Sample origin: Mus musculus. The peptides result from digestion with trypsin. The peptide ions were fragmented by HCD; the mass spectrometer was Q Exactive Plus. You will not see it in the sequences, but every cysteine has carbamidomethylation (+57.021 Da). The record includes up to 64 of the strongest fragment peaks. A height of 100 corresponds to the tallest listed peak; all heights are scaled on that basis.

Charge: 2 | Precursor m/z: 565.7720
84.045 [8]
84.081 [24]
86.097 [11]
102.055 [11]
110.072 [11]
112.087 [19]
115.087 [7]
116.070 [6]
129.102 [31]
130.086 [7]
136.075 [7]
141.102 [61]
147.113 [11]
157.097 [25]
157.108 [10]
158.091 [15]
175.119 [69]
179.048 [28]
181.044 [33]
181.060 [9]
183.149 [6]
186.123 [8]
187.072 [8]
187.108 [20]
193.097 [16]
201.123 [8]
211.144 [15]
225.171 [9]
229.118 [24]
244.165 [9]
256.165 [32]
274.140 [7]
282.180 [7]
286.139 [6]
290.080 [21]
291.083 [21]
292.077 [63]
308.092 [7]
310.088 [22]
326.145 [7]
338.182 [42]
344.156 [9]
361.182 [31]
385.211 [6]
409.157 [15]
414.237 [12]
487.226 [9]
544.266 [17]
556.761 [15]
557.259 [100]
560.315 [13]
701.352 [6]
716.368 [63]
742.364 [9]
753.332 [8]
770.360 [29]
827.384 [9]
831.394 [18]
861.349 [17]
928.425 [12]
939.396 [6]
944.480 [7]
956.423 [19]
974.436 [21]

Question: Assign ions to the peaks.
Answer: [(175.119, "y1 +R"), (361.182, "y3 +GE"), (861.349, "y8"), (974.436, "y9 +L"), (544.266, "b5"), (770.360, "b7 +PE"), (827.384, "b8 +G"), (956.423, "b9 +E"), (157.108, "y1-H2O"), (158.091, "y1-NH3"), (344.156, "y3-NH3"), (753.332, "b7-NH3"), (939.396, "b9-NH3"), (742.364, "a7"), (928.425, "a9"), (556.761, "p-H2O^2+"), (557.259, "p-NH3^2+"), (84.045, "imm E-H2O"), (86.097, "imm L/I"), (102.055, "imm E"), (112.087, "imm R-NH3")]

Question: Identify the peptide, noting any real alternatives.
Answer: RLGCGPEGER (prob. 0.99)